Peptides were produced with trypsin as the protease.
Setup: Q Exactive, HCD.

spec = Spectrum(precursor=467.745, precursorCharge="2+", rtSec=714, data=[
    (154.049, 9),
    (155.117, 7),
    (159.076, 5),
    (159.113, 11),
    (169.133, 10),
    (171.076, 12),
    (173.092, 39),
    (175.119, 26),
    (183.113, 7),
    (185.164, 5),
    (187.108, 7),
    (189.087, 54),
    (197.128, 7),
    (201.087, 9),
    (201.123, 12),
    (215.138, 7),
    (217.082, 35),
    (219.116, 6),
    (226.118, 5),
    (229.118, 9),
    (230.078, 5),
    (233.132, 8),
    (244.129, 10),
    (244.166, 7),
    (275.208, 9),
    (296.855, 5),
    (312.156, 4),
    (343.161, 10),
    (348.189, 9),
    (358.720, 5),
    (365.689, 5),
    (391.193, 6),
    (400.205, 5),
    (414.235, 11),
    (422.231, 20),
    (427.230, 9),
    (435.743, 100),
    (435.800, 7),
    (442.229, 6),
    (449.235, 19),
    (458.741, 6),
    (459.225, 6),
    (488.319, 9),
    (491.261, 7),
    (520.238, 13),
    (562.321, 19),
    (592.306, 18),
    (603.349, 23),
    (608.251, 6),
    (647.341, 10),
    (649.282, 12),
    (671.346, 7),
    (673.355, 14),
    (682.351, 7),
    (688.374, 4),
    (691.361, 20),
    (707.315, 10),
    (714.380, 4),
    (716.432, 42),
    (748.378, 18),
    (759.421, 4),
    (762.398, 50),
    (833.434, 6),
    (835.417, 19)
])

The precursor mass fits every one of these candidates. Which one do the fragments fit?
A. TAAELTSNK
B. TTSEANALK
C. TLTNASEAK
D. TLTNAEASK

Answer A: TAAELTSNK. b and y ions matched to peaks: 8 for A, 1 for B, 2 for C and 2 for D.

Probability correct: 0.99
Assignments: b2 173.092; b3-H2O 226.118; b3 244.129; y3 348.189; y4 449.235; precursor-H2O^2+ 458.741; y5 562.321; y6-H2O 673.355; y6 691.361; y7 762.398; y8 833.434